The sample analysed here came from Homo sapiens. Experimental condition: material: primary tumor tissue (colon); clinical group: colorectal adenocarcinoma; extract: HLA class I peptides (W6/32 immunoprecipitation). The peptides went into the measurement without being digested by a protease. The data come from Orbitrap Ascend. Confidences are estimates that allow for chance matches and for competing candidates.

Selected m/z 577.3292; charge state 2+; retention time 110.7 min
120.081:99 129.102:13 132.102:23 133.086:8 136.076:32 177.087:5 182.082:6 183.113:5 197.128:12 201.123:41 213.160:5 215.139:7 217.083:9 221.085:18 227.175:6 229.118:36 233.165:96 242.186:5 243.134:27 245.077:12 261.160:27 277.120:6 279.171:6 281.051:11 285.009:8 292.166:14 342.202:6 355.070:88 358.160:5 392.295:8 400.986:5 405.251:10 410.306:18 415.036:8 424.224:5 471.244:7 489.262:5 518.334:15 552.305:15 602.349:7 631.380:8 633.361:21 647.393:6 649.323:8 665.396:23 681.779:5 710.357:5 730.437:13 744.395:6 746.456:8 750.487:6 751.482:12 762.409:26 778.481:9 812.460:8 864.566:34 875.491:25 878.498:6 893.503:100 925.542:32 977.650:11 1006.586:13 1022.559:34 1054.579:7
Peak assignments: 120.081 -> imm. F | 132.102 -> y1 | 136.076 -> imm. Y | 201.123 -> a2 | 229.118 -> b2 | 342.202 -> b3 | 489.262 -> b4 | 552.305 -> y4 | 602.349 -> b5 | 665.396 -> y5 | 730.437 -> b6 | 812.460 -> y6 | 925.542 -> y7 | 1022.559 -> b8 | 1054.579 -> y8
Possible identities: {"VELFLKEYL": "98%"}
Monoisotopic mass: 1152.6431 Da
Error: +0.7 ppm
Bond coverage: 7 of 8
Source protein: Enhancer of filamentation 1 (NEDD9, Q14511)
Precursor neutral mass: 1152.644 Da
Likely interfering peptide: FLYKIIDEL/2 at m/z 577.33, with 261.160 -> b2 | 424.224 -> b3 | 778.481 -> b6 | 893.503 -> y7 | 1006.586 -> y8